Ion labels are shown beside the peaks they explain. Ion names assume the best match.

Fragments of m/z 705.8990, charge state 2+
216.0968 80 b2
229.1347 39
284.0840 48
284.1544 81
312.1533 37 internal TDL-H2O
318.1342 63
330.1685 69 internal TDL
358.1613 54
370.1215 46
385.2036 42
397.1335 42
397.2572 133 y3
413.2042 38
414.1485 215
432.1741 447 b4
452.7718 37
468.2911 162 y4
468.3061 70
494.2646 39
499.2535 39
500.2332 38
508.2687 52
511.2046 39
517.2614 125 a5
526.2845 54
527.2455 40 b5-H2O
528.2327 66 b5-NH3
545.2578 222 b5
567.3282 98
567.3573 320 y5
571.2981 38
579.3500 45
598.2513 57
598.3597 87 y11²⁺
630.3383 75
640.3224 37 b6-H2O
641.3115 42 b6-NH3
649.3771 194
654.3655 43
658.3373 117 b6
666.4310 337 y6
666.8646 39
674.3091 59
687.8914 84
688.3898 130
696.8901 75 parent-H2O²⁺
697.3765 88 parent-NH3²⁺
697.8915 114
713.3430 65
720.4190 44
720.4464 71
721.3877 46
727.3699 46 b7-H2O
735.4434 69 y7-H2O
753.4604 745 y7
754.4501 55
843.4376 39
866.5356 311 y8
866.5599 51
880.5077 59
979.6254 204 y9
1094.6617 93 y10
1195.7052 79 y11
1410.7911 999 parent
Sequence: NTTDLLSVVAHLK
ID confidence: 0.99
Could also be: none close
Calculated mass: 1409.7878 Da
Error: -3.1 ppm
Matched intensity: 67%
Backbone bonds with an ion: 9 of 12
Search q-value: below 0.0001
Source protein: Protein transport protein SEC1 (SEC1, P30619)
Taxon: Saccharomyces cerevisiae
Neutral mass: 1409.783 Da
Order taken from the database: N1-T2, H11-K13

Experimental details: Origin (species): Saccharomyces cerevisiae. Recorded for this sample: strain: BY4741; material: isolated vacuoles; genotype: vps35 deletion; time: stationary phase. Proteins were digested with trypsin. Measurements were performed with timsTOF Pro as the instrument.